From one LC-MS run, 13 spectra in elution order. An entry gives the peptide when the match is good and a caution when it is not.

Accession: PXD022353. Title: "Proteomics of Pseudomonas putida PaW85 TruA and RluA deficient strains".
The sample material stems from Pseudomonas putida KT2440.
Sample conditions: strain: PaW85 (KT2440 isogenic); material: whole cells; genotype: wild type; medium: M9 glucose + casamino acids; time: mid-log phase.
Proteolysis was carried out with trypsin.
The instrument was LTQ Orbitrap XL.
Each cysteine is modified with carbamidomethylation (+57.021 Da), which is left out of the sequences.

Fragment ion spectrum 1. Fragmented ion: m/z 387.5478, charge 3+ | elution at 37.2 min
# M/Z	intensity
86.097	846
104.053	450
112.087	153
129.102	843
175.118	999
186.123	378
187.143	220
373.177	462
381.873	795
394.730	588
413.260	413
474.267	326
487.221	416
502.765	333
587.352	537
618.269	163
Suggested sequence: RTDNMIVRR (0.90)
Molecular formula: C46H85N19O14S
Calculated monoisotopic mass: 1159.6244 Da
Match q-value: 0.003
Protein's organism: Pseudomonas putida
Observed mass: 1159.622 Da
Order taken from the database: T2-D3, I6-R8
Fragment assignments: y1 = 175.118; y6 2+ = 394.730; y8 2+ = 502.765; b3 = 373.177; b4 = 487.221; b5 = 618.269; y3-NH3 = 413.260; prec-NH3 3+ = 381.873; imm. L/I = 86.097; imm. M = 104.053; imm. R-NH3 = 112.087

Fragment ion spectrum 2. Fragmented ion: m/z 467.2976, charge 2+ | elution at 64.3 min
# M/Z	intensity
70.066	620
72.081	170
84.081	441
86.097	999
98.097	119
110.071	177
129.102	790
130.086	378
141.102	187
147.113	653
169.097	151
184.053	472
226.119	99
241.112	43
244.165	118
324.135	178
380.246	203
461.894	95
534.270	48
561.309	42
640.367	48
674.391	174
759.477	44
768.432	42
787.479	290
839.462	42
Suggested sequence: KRFELLK (0.50)
Observed mass: 932.581 Da
Fragment assignments: y1 = 147.113; b4 = 561.309; b5 = 674.391; b6 = 787.479; y1-H2O = 129.102; y1-NH3 = 130.086; imm. K-NH3 = 84.081; imm. L/I = 86.097

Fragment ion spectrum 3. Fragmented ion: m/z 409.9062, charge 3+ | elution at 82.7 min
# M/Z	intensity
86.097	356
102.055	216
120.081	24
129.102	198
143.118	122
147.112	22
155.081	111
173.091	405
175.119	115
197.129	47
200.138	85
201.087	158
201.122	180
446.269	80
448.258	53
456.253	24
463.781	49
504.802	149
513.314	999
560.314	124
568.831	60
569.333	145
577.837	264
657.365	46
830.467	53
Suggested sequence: unknown
Observed mass: 1226.697 Da

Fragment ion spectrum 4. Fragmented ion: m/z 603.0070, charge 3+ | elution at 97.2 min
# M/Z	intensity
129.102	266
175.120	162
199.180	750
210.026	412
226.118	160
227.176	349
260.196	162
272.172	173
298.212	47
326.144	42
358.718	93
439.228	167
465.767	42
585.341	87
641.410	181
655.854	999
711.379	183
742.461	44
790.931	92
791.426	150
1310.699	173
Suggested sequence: LLAAQPQEDVTPQLRK (0.90)
Molecular formula: C79H135N23O25
Calculated monoisotopic mass: 1805.9999 Da
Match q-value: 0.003
Protein's organism: Pseudomonas putida
Observed mass: 1805.999 Da
Order taken from the database: A4-Q5, P6-V10, P12-K16
Fragment assignments: y5 = 641.410; y6 = 742.461; y11 = 1310.699; y11 2+ = 655.854; y14 2+ = 790.931; b2 = 227.176; b3 = 298.212; y1-H2O = 129.102; y12-NH3 2+ = 711.379; a2 = 199.180; internal QP = 226.118; y14 2+ M+1 = 791.426

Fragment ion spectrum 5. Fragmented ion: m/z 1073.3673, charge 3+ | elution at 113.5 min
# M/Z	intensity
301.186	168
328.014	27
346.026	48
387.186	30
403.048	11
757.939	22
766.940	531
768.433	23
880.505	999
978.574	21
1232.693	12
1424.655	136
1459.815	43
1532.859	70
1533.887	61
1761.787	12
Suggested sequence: unknown
Observed mass: 3217.080 Da

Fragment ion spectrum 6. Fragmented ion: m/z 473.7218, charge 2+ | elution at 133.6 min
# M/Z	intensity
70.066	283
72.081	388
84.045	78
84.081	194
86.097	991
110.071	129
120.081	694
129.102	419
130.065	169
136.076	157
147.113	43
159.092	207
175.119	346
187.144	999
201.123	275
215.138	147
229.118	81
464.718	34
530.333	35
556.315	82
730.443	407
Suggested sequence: unknown
Observed mass: 945.429 Da

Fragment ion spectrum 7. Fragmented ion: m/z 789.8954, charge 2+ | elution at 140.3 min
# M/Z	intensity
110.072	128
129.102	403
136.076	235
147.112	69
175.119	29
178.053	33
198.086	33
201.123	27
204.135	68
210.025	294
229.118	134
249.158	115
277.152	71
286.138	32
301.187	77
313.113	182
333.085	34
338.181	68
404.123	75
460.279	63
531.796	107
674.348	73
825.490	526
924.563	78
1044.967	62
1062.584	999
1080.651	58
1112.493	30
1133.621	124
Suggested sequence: LDGCAPASAYIALEK (0.85)
Molecular formula: C69H111N17O23S
Calculated monoisotopic mass: 1577.7759 Da
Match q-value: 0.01
Protein's organism: Pseudomonas putida
Observed mass: 1577.776 Da
Order taken from the database: L1-D2, P6-I11, A12-E14
Fragment assignments: y1 = 147.112; y4 = 460.279; y10 = 1062.584; y10 2+ = 531.796; y11 = 1133.621; b2 = 229.118; b3 = 286.138; y1-H2O = 129.102; a2 = 201.123; internal YI-CO = 249.158; internal YI = 277.152; internal DGC = 333.085; internal DGCA = 404.123; imm. Y = 136.076

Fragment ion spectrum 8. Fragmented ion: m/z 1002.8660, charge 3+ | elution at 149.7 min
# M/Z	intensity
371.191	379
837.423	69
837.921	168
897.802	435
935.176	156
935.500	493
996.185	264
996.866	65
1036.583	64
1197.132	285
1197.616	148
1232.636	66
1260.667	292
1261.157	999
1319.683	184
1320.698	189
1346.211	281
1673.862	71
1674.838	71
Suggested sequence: no reliable match
Observed mass: 3005.576 Da

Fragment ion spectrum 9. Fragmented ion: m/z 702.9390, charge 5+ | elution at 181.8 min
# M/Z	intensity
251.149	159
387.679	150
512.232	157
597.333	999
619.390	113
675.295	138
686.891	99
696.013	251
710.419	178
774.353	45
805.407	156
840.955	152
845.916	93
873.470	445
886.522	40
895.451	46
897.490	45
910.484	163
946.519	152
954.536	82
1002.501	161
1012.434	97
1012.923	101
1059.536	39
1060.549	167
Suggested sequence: none found
Observed mass: 3509.659 Da

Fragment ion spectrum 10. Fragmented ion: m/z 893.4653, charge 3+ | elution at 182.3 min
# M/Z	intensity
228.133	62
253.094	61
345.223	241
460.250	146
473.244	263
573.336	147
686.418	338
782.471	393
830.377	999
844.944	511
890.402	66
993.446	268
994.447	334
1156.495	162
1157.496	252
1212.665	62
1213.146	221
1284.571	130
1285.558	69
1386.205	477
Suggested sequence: no confident match
Observed mass: 2677.374 Da

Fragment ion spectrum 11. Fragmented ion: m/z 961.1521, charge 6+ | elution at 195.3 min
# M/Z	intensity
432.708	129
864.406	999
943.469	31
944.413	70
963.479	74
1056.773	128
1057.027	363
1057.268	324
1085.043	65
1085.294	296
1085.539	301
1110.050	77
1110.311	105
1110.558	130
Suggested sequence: no peptide assigned
Observed mass: 5760.869 Da

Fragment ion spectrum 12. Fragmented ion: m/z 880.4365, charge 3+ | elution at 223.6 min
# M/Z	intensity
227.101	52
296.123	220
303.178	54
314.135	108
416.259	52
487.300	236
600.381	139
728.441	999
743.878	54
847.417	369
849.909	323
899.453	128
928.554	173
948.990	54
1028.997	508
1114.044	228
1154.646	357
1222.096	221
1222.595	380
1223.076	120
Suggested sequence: VPSEGICVVPDMLRGDVEIPWDR (0.80) or VPTEGVCVVPDMLRGDVEIPWDR (0.10)
The fragments do not clearly separate these candidates.
Observed mass: 2638.288 Da
Fragment assignments under the best match: y12 2+ = 743.878; y14 2+ = 849.909; y15 2+ = 899.453; y16 2+ = 948.990; y17 2+ = 1028.997; y19 2+ = 1114.044; y21 2+ = 1222.096; y22 3+ = 847.417; internal PSE-H2O = 296.123; internal PSE = 314.135; y21 2+ M+1 = 1222.595
Further peaks fit a co-eluting peptide: VWCFMGDGECDEPESLGAIALAGR, charge 3, m/z 880.72; its peaks: y3 = 303.178; y4 = 416.259; y5 = 487.300; y6 = 600.381; y8 = 728.441; y10 = 928.554

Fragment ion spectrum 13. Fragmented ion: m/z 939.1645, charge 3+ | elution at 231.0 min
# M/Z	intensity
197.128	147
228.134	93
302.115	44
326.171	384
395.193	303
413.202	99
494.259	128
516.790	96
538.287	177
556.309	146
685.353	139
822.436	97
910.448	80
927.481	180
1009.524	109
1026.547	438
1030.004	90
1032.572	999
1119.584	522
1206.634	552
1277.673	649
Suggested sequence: SLQNLELEVPVESVASSPLNGLYEVK isolated at M+1 (0.90)
Molecular formula: C125H204N30O43
Calculated monoisotopic mass: 2813.4699 Da
Observed mass: 2814.472 Da (M+1 peak)
Order taken from the database: S1-L5, L7-E8, P10-V14, P18-L19, N20-L22, Y23-K26
Fragment assignments: y4 = 538.287; y7 = 822.436; y9 = 1032.572; y9 2+ = 516.790; y11 = 1206.634; y12 = 1277.673; b5 = 556.309; b6 = 685.353; b8 = 927.481; b9 = 1026.547; b8-NH3 = 910.448; b9-NH3 = 1009.524; internal VP = 197.128; internal NL = 228.134; internal EVP = 326.171; internal PVES = 413.202